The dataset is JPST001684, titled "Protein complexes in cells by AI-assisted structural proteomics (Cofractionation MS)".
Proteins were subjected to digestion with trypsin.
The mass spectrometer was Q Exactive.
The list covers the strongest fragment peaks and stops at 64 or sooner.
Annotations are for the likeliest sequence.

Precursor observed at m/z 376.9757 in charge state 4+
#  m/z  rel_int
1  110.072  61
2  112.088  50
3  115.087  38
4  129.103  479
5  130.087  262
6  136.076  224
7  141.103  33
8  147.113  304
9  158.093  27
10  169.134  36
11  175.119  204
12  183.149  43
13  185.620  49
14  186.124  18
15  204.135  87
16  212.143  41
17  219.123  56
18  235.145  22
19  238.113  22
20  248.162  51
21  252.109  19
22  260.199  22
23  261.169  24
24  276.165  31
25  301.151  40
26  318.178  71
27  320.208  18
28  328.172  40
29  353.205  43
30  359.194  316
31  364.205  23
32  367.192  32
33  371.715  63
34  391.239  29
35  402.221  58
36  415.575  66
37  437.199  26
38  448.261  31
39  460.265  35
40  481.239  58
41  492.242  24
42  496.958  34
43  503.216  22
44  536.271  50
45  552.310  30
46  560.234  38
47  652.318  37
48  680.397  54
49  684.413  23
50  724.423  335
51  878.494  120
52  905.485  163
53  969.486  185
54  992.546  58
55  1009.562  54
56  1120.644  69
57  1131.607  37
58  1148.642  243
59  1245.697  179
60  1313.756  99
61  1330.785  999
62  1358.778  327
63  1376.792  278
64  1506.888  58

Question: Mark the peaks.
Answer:
m/z 147.113: y1
m/z 260.199: y2
m/z 684.413: y6
m/z 391.239: y7²⁺
m/z 185.620: b3²⁺
m/z 724.423: b7
m/z 878.494: b9
m/z 992.546: b10
m/z 1148.642: b11
m/z 1245.697: b12
m/z 1358.778: b13
m/z 129.103: y1-H2O
m/z 130.087: y1-NH3
m/z 1330.785: y13-H2O
m/z 353.205: b3-NH3
m/z 1131.607: b11-NH3
m/z 1120.644: a11
m/z 328.172: internal-GNR
m/z 112.088: imm R-NH3

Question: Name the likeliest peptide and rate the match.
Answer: RGRPVTGPGNRPLK - 99%

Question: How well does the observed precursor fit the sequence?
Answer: Theoretical m/z = 376.9759, thus error = -0.6 ppm.

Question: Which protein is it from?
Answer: DNA-directed RNA polymerase subunit beta' (rpoC, P37871), residues 301 to 314.

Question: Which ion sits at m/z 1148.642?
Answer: For m/z 1148.642, the assignment is b11: the first 11 residues (RGRPVTGPGNR), charge 1+.

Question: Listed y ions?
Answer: y1, y2, y6 and y7.